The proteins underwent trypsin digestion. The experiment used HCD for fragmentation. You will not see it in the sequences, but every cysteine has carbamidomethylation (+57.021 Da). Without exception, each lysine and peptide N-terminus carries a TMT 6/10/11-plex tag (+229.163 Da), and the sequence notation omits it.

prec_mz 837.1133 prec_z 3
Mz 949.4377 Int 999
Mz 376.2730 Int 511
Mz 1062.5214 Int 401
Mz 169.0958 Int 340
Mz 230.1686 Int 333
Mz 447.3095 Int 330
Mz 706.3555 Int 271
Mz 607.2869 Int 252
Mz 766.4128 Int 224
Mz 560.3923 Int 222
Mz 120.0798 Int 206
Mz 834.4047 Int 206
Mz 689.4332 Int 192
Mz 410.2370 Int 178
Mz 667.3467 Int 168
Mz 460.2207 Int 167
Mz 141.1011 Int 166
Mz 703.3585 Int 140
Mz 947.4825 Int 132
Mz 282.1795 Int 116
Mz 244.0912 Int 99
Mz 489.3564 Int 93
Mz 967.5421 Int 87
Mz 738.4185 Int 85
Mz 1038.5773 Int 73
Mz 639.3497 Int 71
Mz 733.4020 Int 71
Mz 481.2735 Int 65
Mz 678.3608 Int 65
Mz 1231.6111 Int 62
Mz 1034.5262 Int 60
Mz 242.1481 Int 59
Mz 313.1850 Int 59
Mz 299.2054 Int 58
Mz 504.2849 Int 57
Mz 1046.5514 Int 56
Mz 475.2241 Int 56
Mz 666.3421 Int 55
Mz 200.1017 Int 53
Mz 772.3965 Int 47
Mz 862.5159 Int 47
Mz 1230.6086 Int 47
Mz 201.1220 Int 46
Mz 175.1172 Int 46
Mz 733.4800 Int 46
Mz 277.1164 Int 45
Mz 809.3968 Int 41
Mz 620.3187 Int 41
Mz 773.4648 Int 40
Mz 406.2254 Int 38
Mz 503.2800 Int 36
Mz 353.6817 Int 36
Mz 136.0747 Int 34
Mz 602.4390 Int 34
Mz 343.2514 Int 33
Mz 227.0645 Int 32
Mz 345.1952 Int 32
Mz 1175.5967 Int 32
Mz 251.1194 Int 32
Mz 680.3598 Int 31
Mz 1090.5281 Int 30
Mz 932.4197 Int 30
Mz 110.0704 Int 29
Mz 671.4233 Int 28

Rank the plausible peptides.
DDFVQDIPALQAMFELAK 99%

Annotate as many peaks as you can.
y1 376.27; y2 447.31; y3 560.39; y4 689.43; y6 967.54; y7 1038.58; b1 345.20; b2 460.22; b3 607.29; b4 706.36; b5 834.40; b6 949.44; b7 1062.52; b9 1230.61; y4-H2O 671.42; y5-NH3^2 410.24; b6-NH3 932.42; a4 678.36; a7 1034.53; int(PA-CO) 141.10; int(PA) 169.10; int(QA) 200.10; int(LQ) 242.15; int(QD) 244.09; int(FE) 277.12; int(IPA) 282.18; int(ALQ) 313.19; int(PALQA) 481.27; F immonium 120.08; tag ion 230.17; b9 iso1 1231.61
Probably co-isolated: QMVDMLVESSSNVEMILK, charge 3, m/z 837.78; its peaks: y2 489.36; y3 602.44; b4 703.36; y4 733.48; y5 862.52; b6 947.48; b7 1046.55; b8 1175.60